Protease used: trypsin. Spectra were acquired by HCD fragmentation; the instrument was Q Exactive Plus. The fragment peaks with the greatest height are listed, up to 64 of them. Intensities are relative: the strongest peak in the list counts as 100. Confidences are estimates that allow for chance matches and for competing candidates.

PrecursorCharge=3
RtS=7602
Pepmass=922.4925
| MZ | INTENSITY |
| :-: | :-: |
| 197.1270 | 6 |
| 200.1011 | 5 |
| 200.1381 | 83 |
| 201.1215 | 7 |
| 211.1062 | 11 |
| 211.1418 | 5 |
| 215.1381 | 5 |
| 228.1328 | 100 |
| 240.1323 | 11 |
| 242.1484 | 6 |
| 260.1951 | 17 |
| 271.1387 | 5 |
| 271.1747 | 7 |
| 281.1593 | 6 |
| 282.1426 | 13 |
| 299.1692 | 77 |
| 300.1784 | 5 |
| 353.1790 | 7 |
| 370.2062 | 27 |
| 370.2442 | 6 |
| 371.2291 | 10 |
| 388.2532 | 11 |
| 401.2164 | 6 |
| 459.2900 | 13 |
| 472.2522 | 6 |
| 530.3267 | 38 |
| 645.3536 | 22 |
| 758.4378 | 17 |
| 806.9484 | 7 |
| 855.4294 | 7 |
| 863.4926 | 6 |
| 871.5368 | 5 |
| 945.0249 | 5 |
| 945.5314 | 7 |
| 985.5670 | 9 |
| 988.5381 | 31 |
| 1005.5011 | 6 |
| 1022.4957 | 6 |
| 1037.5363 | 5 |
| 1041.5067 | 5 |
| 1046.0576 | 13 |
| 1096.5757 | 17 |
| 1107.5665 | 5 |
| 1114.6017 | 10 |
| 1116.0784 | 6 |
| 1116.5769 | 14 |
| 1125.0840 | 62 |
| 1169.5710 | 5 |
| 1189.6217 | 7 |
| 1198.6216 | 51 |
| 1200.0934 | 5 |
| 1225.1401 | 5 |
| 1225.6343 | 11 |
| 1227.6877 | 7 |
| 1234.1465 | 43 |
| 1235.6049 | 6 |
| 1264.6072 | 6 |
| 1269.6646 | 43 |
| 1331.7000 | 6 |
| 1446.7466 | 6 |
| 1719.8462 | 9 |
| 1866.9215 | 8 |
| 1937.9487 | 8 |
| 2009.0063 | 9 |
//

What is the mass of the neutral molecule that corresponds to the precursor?
Multiplying (m/z − 1.00728) by 3 gives a neutral mass of 2764.456 Da.

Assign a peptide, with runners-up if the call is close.
1. NLAAFGTDSYIRTQLENLIDAAQLK, probability 0.90

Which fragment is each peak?
200.1011 [internal AQ], 200.1381 [a2], 211.1062 [b2-NH3], 228.1328 [b2], 242.1484 [internal QL], 260.1951 [y2], 271.1387 [internal AAQ], 271.1747 [a3], 281.1593 [b3-H2O], 282.1426 [b3-NH3], 299.1692 [b3], 353.1790 [b4-NH3], 370.2062 [b4], 370.2442 [y3-H2O], 371.2291 [y3-NH3], 388.2532 [y3], 459.2900 [y4], 530.3267 [y5], 645.3536 [y6], 758.4378 [y7], 806.9484 [y14²⁺], 863.4926 [y15²⁺], 945.0249 [y16²⁺], 945.5314 [y16²⁺ M+1], 985.5670 [y9], 988.5381 [y17²⁺], 1037.5363 [y18-NH3²⁺], 1046.0576 [y18²⁺], 1096.5757 [y19²⁺], 1114.6017 [y10], 1116.0784 [y20-H2O²⁺], 1116.5769 [y20-NH3²⁺], 1125.0840 [y20²⁺], 1189.6217 [y21-H2O²⁺], 1198.6216 [y21²⁺], 1225.1401 [y22-H2O²⁺], 1225.6343 [y22-NH3²⁺], 1227.6877 [y11], 1234.1465 [y22²⁺], 1269.6646 [y23²⁺]

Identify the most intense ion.
Assignment for m/z 228.1328: b2, i.e. the first 2 residues (NL), charge 1+.

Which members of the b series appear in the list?
b2, b3 and b4.